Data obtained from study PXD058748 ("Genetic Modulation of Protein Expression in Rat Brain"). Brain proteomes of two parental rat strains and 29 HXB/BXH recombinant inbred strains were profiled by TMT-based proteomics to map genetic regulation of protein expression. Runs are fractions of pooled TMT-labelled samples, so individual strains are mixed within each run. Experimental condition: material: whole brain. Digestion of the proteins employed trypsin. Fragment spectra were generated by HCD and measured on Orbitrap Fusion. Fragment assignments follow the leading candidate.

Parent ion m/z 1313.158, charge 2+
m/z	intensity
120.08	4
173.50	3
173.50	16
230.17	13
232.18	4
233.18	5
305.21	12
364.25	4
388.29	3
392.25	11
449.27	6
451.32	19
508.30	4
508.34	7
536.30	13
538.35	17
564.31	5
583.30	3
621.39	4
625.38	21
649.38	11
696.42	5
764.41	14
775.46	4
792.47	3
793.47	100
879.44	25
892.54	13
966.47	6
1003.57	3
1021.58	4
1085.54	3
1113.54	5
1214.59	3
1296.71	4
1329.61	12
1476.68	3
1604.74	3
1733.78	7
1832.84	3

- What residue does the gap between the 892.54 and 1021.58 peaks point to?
  The separation is 129.04, consistent with glutamate (E) at residue mass 129.04.

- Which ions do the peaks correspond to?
  120.08 is F immonium, 305.21 is intact tag, 364.25 is a1, 392.25 is b1, 449.27 is b2, 451.32 is y1, 508.30 is a3, 536.30 is b3, 538.35 is y2, 621.39 is a4, 625.38 is y3, 649.38 is b4, 696.42 is y4, 764.41 is b5, 775.46 is y5-H2O, 793.47 is y5, 879.44 is b6, 892.54 is y6, 966.47 is b7, 1003.57 is y7-H2O, 1021.58 is y7, 1085.54 is a8, 1113.54 is b8, 1214.59 is b9, 1296.71 is y9, 1329.61 is b10, 1476.68 is b11, 1604.74 is b12, 1733.78 is b13, 1832.84 is b14

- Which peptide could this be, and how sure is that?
  (+304.21)-SGSIDDSFTDFQEVPASSK(+304.21), confident